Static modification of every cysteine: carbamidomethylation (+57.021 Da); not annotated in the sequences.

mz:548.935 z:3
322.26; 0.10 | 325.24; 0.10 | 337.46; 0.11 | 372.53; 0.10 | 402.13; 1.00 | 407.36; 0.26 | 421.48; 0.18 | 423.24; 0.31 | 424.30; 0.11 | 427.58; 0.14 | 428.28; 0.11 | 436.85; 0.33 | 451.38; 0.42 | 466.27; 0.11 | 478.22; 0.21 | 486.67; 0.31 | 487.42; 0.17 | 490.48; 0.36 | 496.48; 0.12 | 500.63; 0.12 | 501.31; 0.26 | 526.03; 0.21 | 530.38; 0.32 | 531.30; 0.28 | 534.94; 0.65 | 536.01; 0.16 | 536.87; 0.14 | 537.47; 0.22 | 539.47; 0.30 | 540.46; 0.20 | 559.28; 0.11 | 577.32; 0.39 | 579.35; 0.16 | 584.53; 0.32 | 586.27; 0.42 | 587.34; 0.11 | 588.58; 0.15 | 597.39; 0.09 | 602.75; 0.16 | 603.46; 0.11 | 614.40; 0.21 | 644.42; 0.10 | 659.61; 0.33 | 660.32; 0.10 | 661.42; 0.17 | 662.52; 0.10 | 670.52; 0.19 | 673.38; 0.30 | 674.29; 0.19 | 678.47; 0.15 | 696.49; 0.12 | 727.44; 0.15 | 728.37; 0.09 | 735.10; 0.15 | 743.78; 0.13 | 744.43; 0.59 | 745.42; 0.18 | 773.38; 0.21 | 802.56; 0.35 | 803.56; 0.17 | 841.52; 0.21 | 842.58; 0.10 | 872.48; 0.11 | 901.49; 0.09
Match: ASFGDVPVQASYTFR, 99%
Modified residues: none | Explained intensity: 41% | From protein: Pherophorin domain-containing protein (CHLRE_11g468800v5, A0A2K3D874) | Protein positions: 209-223 | Precursor neutral mass: 1643.783 Da | Residues whose order the peaks leave open: A1-F3, G4-D5, P7-V8, F14-R15
Fragment matches: y(2) 322.26; y(3) 423.24; y(4) 586.27; y(5) 673.38; y(6) 744.43; y(7) 872.48; y(7)(2+) 436.85; y(9)(2+) 534.94; y(10)(2+) 584.53; y(12)(2+) 670.52; b(5) 478.22; b(6) 577.32; b(8) 773.38; b(9) 901.49; b(9)(2+) 451.38; b(11)(2+) 530.38; b(6)-H2O 559.28; b(10)(2+) or y(8)(2+) 486.67; y(3) M+1 424.30; y(4) M+1 587.34; y(6) M+1 745.42

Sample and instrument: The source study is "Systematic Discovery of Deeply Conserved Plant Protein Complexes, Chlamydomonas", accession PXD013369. The sample analysed here came from Chlamydomonas reinhardtii. Sample details: run type: fraction series; strain: UTEX 2337 (cell wall-less); material: whole cells; extract: nuclear extract (CelLytic PN kit); method: size exclusion fractionation (BioSep-SEC-s4000), Orbitrap Fusion; fraction: 34. For digestion, trypsin was used. MS2 resolution: low (0.5 m/z tolerance).